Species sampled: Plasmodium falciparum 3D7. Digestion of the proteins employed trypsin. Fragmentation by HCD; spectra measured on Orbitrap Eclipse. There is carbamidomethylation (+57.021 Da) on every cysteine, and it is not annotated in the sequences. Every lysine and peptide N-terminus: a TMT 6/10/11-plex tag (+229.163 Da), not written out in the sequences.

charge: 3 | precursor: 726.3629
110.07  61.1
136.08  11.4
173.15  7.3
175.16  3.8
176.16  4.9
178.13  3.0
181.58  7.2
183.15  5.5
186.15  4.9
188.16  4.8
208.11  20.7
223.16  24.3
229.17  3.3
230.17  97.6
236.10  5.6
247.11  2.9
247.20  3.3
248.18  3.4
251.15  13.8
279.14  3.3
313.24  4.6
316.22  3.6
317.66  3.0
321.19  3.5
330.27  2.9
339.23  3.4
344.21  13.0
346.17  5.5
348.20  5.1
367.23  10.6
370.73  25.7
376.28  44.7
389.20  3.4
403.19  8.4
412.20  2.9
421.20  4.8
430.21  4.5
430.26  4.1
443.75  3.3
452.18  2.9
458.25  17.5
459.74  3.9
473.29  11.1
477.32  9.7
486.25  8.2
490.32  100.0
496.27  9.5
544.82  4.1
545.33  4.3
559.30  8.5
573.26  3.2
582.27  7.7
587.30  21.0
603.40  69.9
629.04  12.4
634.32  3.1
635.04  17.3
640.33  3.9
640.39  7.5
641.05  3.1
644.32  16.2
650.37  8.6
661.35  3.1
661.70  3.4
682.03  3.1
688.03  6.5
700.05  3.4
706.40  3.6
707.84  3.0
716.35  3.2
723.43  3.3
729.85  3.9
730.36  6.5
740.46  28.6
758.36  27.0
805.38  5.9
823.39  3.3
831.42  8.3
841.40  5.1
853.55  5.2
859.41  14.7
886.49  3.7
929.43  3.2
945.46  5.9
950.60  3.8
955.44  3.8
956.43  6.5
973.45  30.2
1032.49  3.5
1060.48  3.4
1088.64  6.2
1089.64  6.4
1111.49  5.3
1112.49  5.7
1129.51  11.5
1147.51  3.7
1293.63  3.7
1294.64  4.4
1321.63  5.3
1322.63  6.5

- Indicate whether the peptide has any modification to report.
  Yes. Present: phosphorylation on S9.

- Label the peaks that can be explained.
  110.07,immonium H
223.16,int(IH-CO)
230.17,tag ion
251.15,int(IH)
316.22,a1
344.21,b1
348.20,int(PIH)
370.73,y4²⁺
376.28,y1
430.26,a2
458.25,b2
473.29,y2-NH3
490.32,y2
559.30,y7²⁺
587.30,b3
603.40,y3
644.32,b4
723.43,y4-NH3
740.46,y4
758.36,b5
831.42,a6
841.40,b6-H2O
853.55,y5
859.41,b6
945.46,a7
950.60,y6
955.44,b7-H2O
956.43,b7-NH3
973.45,b7
1032.49,a8
1060.48,b8
1129.51,b9-H3PO4

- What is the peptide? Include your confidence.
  {"NNEGNTNSS[Phospho]PIHINK": "98%"}

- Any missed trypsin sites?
  No missed cleavages.